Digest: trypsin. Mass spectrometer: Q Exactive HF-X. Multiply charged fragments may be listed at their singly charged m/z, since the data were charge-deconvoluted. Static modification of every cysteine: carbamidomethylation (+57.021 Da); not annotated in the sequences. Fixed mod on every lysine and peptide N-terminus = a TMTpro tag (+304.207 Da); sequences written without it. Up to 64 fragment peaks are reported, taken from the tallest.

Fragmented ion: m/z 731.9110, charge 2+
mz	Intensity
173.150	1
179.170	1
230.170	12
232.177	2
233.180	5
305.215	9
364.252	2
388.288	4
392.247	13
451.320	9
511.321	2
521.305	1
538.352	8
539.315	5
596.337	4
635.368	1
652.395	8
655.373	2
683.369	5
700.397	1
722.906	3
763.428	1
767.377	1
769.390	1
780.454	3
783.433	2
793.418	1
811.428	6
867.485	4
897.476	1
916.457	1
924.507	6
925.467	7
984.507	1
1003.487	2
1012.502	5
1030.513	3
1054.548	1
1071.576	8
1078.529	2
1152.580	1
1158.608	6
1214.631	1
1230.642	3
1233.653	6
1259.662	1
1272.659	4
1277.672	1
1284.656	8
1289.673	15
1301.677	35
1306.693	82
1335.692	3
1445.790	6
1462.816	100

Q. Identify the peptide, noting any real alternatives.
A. {"SFGSQNSK": "very strong"}

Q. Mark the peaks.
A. tag ion 305.215 | a1 364.252 | b1 392.247 | y1 451.320 | a2 511.321 | b2-H2O 521.305 | y2 538.352 | b2 539.315 | b3 596.337 | y3-NH3 635.368 | y3 652.395 | a4 655.373 | b4 683.369 | prec-H2O^2+ 722.906 | y4-NH3 763.428 | y4 780.454 | a5 783.433 | b5-H2O 793.418 | b5 811.428 | y5 867.485 | a6 897.476 | y6 924.507 | b6 925.467 | a7 984.507 | b7 1012.502 | y7-NH3 1054.548 | y7 1071.576 | prec 1462.816